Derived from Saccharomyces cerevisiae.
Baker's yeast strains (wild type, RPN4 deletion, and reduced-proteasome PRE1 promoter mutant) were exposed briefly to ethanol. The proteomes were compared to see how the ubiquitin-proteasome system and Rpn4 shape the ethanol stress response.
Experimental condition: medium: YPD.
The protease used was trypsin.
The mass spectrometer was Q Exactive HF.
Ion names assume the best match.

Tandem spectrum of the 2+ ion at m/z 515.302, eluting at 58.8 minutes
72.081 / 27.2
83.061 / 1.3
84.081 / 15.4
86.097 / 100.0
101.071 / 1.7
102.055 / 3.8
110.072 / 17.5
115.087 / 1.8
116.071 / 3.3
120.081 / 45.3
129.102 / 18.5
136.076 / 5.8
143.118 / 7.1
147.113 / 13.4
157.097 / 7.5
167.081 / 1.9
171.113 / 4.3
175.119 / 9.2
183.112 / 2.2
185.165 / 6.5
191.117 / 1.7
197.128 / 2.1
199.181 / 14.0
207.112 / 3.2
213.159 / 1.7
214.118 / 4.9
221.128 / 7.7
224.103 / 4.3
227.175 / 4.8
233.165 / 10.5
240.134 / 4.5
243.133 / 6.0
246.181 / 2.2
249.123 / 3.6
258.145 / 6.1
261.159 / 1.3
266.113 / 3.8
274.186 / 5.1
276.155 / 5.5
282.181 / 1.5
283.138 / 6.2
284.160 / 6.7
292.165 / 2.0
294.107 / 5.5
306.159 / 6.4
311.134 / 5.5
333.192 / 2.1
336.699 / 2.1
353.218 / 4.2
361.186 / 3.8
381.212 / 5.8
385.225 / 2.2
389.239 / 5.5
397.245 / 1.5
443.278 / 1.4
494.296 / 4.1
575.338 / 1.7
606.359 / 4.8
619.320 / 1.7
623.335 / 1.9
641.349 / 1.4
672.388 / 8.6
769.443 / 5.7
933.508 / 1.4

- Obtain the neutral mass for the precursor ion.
  Multiplying (m/z − 1.00728) by 2 gives a neutral mass of 1028.589 Da.

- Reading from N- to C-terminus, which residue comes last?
  It is lysine (K).

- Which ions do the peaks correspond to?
  147.113: y1 +K; 276.155: y2 +E; 389.239: y3 +I; 575.338: y5 +SV; 672.388: y6 +P; 336.699: y6 2+; 769.443: y7 +P; 385.225: y7 2+; 261.159: b2 +IF; 129.102: y1-H2O; 258.145: y2-H2O; 233.165: a2; 185.165: internal VI-CO; 213.159: internal VI; 243.133: internal IE; 284.160: internal PSV; 381.212: internal PPSV; 397.245: internal PSVI; 494.296: internal PPSVI; 623.335: internal PPSVIE; 72.081: V immonium; 84.081: K-NH3 immonium; 86.097: L/I immonium; 102.055: E immonium; 120.081: F immonium

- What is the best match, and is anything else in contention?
    IFPPSVIEK 99%

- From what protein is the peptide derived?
  Vesicular-fusion protein SEC18 (SEC18, P18759), residues 260 to 268.